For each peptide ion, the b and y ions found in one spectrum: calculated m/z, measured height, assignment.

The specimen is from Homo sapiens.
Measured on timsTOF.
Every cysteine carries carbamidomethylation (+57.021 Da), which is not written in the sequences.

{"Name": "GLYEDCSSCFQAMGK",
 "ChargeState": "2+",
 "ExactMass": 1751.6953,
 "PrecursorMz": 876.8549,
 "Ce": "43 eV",
 "mz_values": [681.339, 334.176, 1582.597, 406.212, 335.175, 534.270, 928.402, 825.308, 1419.534, 1290.491, 463.219, 578.246, 841.370, 1175.464, 1015.434],
 "intensity_values": [999, 943, 799, 777, 766, 677, 588, 522, 522, 511, 500, 422, 377, 366, 311],
 "label": ["y6+", "b3+", "y13+", "y4+", "y3+", "y5+", "y8+", "b7+", "y12+", "y11+", "b4+", "b5+", "y7+", "y10+", "y9+"]}

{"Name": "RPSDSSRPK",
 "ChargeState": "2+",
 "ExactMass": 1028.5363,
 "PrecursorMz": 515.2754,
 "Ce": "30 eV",
 "mz_values": [543.252, 776.390, 873.442, 456.220, 786.385, 630.284, 689.358, 574.331],
 "intensity_values": [999, 866, 855, 655, 621, 555, 511, 266],
 "label": ["b5+", "y7+", "y8+", "b4+", "b7+", "b6+", "y6+", "y5+"]}

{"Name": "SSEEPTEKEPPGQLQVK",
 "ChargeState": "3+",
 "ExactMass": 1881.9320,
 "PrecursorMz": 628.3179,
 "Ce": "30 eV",
 "mz_values": [385.232, 725.899, 433.157, 898.457, 433.758, 509.222, 304.114, 888.395, 866.509, 769.457, 854.941, 677.372],
 "intensity_values": [999, 968, 899, 776, 684, 684, 607, 538, 446, 415, 415, 377],
 "label": ["y7++", "y13++", "b4+", "y16++", "y8++", "b9++", "b3+", "b8+", "y8+", "y7+", "y15++", "y12++"]}

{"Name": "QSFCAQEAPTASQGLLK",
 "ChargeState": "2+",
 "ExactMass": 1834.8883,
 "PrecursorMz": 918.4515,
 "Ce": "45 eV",
 "mz_values": [985.568, 373.281, 363.166, 594.234, 722.293, 716.430, 430.302, 645.393, 914.531, 1242.669, 922.372],
 "intensity_values": [999, 836, 808, 736, 718, 608, 599, 599, 336, 272, 245],
 "label": ["y10+", "y3+", "b3+", "b5+", "b6+", "y7+", "y4+", "y6+", "y9+", "y12+", "b8+"]}

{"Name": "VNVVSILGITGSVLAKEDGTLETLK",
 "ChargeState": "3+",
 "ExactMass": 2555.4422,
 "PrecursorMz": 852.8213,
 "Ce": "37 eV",
 "mz_values": [313.187, 780.928, 895.561, 752.417, 412.255, 887.993, 916.504, 1122.639, 973.046, 1172.173, 214.119, 782.477, 1073.104, 725.456, 1029.588],
 "intensity_values": [999, 999, 987, 877, 840, 828, 816, 779, 755, 743, 695, 658, 402, 341, 280],
 "label": ["b3+", "y15++", "b9+", "y14++", "b4+", "y17++", "y18++", "y22++", "y19++", "y23++", "b2+", "b8+", "y21++", "b7+", "y20++"]}

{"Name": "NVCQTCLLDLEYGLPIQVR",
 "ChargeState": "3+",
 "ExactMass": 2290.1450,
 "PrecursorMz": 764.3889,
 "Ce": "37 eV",
 "mz_values": [612.383, 945.552, 306.695, 603.255, 989.454, 876.370, 1039.524, 782.488, 502.208, 1074.594, 1566.693, 1346.608, 725.467, 1104.481, 763.286],
 "intensity_values": [999, 405, 382, 382, 331, 318, 299, 272, 221, 221, 170, 101, 83, 51, 41],
 "label": ["y5+", "y8+", "y5++", "b5+", "b8+", "b7+", "y17++", "y7+", "b4+", "y9+", "b13+", "b11+", "y6+", "b9+", "b6+"]}